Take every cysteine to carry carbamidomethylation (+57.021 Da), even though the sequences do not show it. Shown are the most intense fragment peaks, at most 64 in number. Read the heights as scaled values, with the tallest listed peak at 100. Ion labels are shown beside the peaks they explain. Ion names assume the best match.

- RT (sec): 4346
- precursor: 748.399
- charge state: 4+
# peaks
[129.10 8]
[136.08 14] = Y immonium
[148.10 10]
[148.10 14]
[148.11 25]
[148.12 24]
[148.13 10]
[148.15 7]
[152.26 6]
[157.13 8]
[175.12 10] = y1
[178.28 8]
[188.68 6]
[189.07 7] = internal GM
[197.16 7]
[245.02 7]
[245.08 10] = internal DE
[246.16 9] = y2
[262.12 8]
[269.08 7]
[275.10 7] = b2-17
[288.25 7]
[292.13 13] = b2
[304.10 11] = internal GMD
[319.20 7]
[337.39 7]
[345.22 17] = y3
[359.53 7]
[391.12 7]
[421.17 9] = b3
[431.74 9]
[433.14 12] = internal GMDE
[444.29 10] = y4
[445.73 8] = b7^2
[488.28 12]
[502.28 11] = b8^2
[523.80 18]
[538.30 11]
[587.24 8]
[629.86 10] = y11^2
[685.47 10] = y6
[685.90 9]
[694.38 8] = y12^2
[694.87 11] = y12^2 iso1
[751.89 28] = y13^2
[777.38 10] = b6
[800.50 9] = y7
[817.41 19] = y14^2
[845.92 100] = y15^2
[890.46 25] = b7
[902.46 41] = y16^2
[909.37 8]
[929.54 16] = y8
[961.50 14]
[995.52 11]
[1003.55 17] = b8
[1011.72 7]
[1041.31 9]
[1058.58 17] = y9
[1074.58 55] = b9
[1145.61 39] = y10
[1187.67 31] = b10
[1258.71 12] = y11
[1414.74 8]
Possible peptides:
1) YQELKDIIAILGMDELSEEDKLVVAR: 99%
Elemental formula: C132H220N32O44S | Explained intensity: 66% | Bond coverage: 21 of 25 | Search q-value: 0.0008 | Organism: Escherichia coli | Measured neutral mass: 2989.567 Da | Residues whose order the peaks leave open: Y1-Q2, L4-D6, K21-L22

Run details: The sample is from Escherichia coli. Experimental condition: run type: fraction series; strain: K12; material: cells; treatment: photo-leucine labelling and in-cell UV crosslinking; dose: 0.75 mM photo-leucine; time: 22 h growth; medium: M9 minimal medium with 0.2% glucose; extract: membrane fraction, crosslinked peptides enriched by SCX and SEC; fraction: SCX20_SEC6. Digestion: trypsin. MS instrument: Orbitrap Fusion Lumos.